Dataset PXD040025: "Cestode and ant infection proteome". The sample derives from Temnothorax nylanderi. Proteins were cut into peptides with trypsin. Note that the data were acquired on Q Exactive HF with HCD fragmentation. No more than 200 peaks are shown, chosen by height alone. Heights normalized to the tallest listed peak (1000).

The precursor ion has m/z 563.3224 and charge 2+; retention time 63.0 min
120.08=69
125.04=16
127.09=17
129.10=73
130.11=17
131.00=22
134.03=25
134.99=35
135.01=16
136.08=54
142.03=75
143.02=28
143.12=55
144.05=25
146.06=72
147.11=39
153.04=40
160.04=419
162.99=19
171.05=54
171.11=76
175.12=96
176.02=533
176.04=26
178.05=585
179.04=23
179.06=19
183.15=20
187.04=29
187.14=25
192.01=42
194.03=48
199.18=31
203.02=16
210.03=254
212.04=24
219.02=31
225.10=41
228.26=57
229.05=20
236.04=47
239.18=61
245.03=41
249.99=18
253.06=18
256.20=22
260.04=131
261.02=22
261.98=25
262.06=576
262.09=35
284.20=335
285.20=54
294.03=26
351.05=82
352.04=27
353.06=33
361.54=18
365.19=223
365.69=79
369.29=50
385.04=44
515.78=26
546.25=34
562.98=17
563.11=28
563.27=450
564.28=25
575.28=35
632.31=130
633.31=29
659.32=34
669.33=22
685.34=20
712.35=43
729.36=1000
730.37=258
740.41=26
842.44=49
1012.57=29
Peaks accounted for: 175.12 y1 +R, 575.28 y6, 632.31 y7 +G, 729.36 y8 +P, 365.19 y8²⁺, 842.44 y9 +L, 1012.57 y11 +GL, 171.11 b2 +LG, 284.20 b3 +L, 712.35 y8-NH3, 143.12 a2, 256.20 a3, 285.20 b3 iso1, 365.69 y8²⁺ iso1, 633.31 y7 iso1, 730.37 y8 iso1
Best match: LGLLPGGGGTQR
How sure: very high
Modified residues: none | Theoretical neutral mass: 1124.6302 Da | Precursor error: +0.0 ppm | Share of listed intensity explained: 34% | Backbone bonds with an ion: 7 of 11 | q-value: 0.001